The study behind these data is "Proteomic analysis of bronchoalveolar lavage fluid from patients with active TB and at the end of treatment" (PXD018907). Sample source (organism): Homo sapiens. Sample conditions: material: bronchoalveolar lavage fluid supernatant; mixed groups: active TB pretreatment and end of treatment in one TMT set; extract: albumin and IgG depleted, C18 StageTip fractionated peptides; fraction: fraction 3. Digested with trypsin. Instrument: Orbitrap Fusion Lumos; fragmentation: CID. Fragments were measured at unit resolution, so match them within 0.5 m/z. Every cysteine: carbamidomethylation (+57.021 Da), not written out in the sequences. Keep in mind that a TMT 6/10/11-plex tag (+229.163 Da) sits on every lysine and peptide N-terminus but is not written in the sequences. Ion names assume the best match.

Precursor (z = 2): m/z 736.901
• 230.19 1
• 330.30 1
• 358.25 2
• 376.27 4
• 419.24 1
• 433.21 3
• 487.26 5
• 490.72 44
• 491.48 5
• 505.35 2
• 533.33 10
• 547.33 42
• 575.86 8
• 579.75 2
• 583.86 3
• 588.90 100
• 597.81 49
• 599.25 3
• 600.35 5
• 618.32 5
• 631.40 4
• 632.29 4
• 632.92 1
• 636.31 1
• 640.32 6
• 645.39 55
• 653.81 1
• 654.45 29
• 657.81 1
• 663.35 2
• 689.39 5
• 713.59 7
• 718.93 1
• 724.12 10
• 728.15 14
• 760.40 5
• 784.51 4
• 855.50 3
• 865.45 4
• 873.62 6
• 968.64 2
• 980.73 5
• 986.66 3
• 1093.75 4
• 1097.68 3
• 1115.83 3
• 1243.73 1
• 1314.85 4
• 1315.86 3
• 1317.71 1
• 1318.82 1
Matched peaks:
- b6, 865.45
- b7, 980.73
- b7^2+, 490.72
- b8, 1093.75
- b8^2+, 547.33
- b9^2+, 597.81
- b10^2+, 654.45
- b9-H2O^2+, 588.90
- parent-H2O^2+, 728.15
Top candidate: ALGQEHDITLF - fairly confident
Elemental formula: C64[13C]4H106N15[15N]O20 | Theoretical neutral mass: 1471.7874 Da | Explained intensity: 59% | Bond coverage: 5 of 10 | Source protein: Chloride intracellular channel protein 6 (CLIC6, Q96NY7) | Location: 446-456 | Taxon: Homo sapiens | Termini: one end was not made by the enzyme | Stretches of unproven order: A1-H6